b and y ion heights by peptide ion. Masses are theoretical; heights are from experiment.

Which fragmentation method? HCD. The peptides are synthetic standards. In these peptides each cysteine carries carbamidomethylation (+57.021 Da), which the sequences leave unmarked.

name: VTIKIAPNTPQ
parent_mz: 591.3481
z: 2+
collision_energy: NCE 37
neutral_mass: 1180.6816
masses: [147.076, 201.123, 244.129, 345.177, 442.302, 555.386, 556.273, 626.424, 837.519, 868.489, 938.567, 981.573]
heights: [22, 5, 100, 6, 4, 10, 4, 15, 3, 1, 3, 1]
annotation: ["y1", "b2", "y2", "y3", "b4", "b5", "y5", "b6", "b8", "y8", "b9", "y9"]

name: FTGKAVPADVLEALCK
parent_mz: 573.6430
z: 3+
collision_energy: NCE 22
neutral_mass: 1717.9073
masses: [147.113, 249.123, 307.143, 310.657, 351.203, 367.199, 386.721, 416.733, 420.228, 444.235, 474.247, 491.265, 493.769, 550.311, 558.292, 604.345, 614.832, 620.307, 650.351, 706.893, 707.392, 733.391, 735.903, 772.435, 786.427, 786.908, 832.460, 887.462, 947.487, 986.531, 1018.524, 1099.615, 1115.577]
heights: [5, 5, 11, 2, 5, 24, 6, 11, 15, 34, 3, 37, 58, 21, 16, 24, 15, 100, 11, 3, 2, 74, 14, 9, 5, 5, 9, 64, 9, 46, 2, 2, 1]
annotation: ["y1", "b2", "y2", "y5++", "b7++", "y6++", "b8++", "y7++", "y3", "b9++", "y8++", "y4", "b10++", "b11++", "y10++", "b6", "b12++", "y5", "b13++", "b14++", "y13++", "y6", "y14++", "b8", "y15++", "b15++", "y7", "b9", "y8", "b10", "y9", "b11", "y10"]

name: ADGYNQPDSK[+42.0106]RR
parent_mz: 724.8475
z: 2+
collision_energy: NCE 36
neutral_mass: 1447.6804
masses: [175.119, 187.071, 244.093, 400.722, 407.156, 464.752, 521.199, 521.773, 588.358, 603.305, 631.815, 649.258, 689.329, 800.437]
heights: [17, 4, 9, 9, 4, 3, 4, 4, 19, 5, 100, 4, 2, 6]
annotation: ["y1", "b2", "b3", "y6++", "b4", "y7++", "b5", "y8++", "y4", "y9++", "y10++", "b6", "y11++", "y6"]

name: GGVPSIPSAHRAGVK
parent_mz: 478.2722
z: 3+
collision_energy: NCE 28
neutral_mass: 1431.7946
masses: [147.113, 214.119, 461.764, 518.307, 561.823, 610.349, 922.522]
heights: [3, 11, 56, 12, 19, 100, 20]
annotation: ["y1", "b3", "y9++", "y10++", "y11++", "y12++", "y9"]

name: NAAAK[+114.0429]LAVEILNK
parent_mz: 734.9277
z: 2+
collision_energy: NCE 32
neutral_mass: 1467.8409
masses: [147.113, 186.087, 257.124, 261.156, 328.162, 374.240, 487.324, 491.769, 570.299, 571.351, 606.869, 616.366, 642.388, 677.906, 683.383, 715.435, 754.421, 786.472, 853.489, 899.556, 982.532, 1095.616, 1141.694, 1208.700, 1212.731, 1283.768]
heights: [12, 76, 70, 53, 27, 40, 27, 2, 22, 16, 20, 41, 20, 27, 21, 39, 10, 96, 10, 100, 11, 9, 38, 5, 45, 20]
annotation: ["y1", "b2", "b3", "y2", "b4", "y3", "y4", "b9++", "b5", "y9++", "y10++", "y5", "y11++", "y12++", "b6", "y6", "b7", "y7", "b8", "y8", "b9", "b10", "y9", "b11", "y10", "y11"]

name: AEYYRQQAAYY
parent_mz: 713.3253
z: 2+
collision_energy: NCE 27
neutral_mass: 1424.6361
masses: [182.081, 201.087, 345.145, 364.150, 416.182, 470.220, 505.738, 541.257, 683.315, 811.373, 899.437, 939.432, 1010.469, 1062.500, 1081.506, 1225.564, 1244.569]
heights: [23, 10, 47, 4, 1, 10, 24, 12, 5, 6, 5, 13, 25, 6, 100, 9, 16]
annotation: ["y1", "b2", "y2", "b3", "y3", "b7++", "b8++", "b9++", "b5", "b6", "y7", "b7", "b8", "y8", "b9", "y9", "b10"]